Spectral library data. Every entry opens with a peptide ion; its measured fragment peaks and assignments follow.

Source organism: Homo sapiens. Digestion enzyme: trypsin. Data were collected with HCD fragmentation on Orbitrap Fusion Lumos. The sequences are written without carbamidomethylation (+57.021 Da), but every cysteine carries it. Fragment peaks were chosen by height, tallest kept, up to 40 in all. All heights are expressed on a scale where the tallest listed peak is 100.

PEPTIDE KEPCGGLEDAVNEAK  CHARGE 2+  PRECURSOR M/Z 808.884
147.11 6 y1+
155.08 6
171.08 13
175.12 7
218.15 13 y2+
230.10 7 int. PC-CO
240.13 19 b2-H2O+
244.09 5 int. NE
258.09 14 int. PC
258.14 5 b2+
322.19 6
329.19 5
347.19 4 y3+
363.70 7
461.23 12 y4+
485.22 5 int. PCGGL
614.26 4 int. PCGGLE
631.34 13 y6+
631.79 6 y12++
639.34 4
680.31 100 y13++
726.39 15
729.29 7
746.37 10 y7+
800.38 5
875.41 15 y8+
899.39 8
986.42 6 b9+
988.49 4 y9+
1045.51 9 y10+
1057.47 6 b10+
1102.54 30 y11+
1142.48 4
1156.53 8 b11+
1262.57 15 y12+
1270.57 4 b12+
1359.62 40 y13+
1399.61 5 b13+
1470.65 5 b14+
1488.66 5 y14+
Posterior probability: 99%